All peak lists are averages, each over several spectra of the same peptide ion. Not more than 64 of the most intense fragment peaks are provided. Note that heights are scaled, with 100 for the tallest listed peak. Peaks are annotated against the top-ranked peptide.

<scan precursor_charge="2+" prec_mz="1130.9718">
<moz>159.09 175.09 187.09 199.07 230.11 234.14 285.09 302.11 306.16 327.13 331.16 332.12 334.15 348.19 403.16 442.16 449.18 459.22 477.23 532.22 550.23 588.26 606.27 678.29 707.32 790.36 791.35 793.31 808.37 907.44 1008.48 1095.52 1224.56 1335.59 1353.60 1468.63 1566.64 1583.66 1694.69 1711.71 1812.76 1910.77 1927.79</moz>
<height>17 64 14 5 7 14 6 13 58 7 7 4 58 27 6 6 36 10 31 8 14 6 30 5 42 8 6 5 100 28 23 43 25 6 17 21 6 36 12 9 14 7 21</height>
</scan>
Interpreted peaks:
y2+ 234.14
y3+ 348.19
y4+ 477.23
y5+ 606.27
y6+ 707.32
y7+ 808.37
y8+ 907.44
y9+ 1008.48
y10+ 1095.52
y11+ 1224.56
y12+ 1353.60
y13+ 1468.63
y14+ 1583.66
y15+ 1711.71
y16+ 1812.76
y17+ 1927.79
b2+ 334.15
b3+ 449.18
b4+ 550.23
b5+ 678.29
b6+ 793.31
y3-NH3+ 331.16
y4-H2O+ 459.22
y5-H2O+ 588.26
y7-H2O+ 790.36
y7-NH3+ 791.35
y12-H2O+ 1335.59
y14-NH3+ 1566.64
y15-NH3+ 1694.69
y17-NH3+ 1910.77
b4-H2O+ 532.22
a2+ 306.16
int(TQ) 230.11
int(WD) 302.11
int(WDT) 403.16
Imm-W 159.09
Proposed peptide: FWDTQDDEESTVTTEENSK
Assignment confidence: 99%
PTMs: none | Share of listed intensity explained: 88% | Backbone bonds with an ion: 16 of 18 | Protein: Aerobic respiration control sensor protein ArcB (arcB, P0AEC3) | Residues: 642-660 | Species: Escherichia coli | Stretches of unproven order: F1-W2, S18-K19

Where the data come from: The sample material stems from Escherichia coli. Fragmentation by HCD.